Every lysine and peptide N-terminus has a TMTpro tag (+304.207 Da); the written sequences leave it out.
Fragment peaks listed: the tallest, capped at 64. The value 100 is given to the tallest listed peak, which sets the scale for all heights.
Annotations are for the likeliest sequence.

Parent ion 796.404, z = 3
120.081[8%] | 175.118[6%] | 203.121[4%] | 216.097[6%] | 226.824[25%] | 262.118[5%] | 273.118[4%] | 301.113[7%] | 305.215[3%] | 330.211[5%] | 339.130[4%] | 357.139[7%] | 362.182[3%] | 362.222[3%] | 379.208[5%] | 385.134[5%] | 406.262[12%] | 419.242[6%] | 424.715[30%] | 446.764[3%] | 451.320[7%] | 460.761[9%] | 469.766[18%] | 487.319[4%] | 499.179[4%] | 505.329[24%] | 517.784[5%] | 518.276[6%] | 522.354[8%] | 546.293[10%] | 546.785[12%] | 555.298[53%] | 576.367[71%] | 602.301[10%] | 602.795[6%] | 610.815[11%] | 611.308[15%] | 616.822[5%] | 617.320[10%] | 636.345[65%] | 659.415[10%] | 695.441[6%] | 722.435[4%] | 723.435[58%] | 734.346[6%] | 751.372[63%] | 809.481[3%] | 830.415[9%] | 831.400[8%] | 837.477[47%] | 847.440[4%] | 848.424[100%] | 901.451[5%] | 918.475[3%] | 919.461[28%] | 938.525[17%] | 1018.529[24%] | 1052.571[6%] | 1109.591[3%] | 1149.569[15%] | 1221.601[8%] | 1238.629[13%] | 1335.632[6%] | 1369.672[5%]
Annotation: 120.081: immonium F, 175.118: y1, 216.097: int(NT), 262.118: int(FN), 273.118: int(TNG), 301.113: int(NGE), 305.215: tag ion, 357.139: int(PN(+0.98)GS), 362.182: y3-NH3, 379.208: y3, 406.262: b1, 424.715: y8^2, 487.319: b2-H2O, 505.329: b2, 576.367: b3, 636.345: y6, 695.441: a4, 723.435: b4, 734.346: y7-NH3, 751.372: y7, 809.481: a5, 830.415: y8-H2O, 831.400: y8-NH3, 837.477: b5, 848.424: y8, 901.451: y9-H2O, 919.461: y9, 938.525: b6, 1018.529: y10, 1052.571: b7, 1109.591: b8, 1149.569: y11, 1221.601: b9-NH3, 1238.629: b9, 1335.632: y13, 1369.672: b10
Possible sequences:
  TVAFNTNGEMVAPN(+0.98)GSIGFR 99%
Matched intensity: 72%; Cleavages seen: 16 of 19; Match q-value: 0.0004; Precursor neutral mass: 2386.190 Da; Residues whose order the peaks leave open: G15-I17, G18-F19

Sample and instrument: Proteolysis: trypsin. Mass spectrometer used: Orbitrap Fusion Lumos.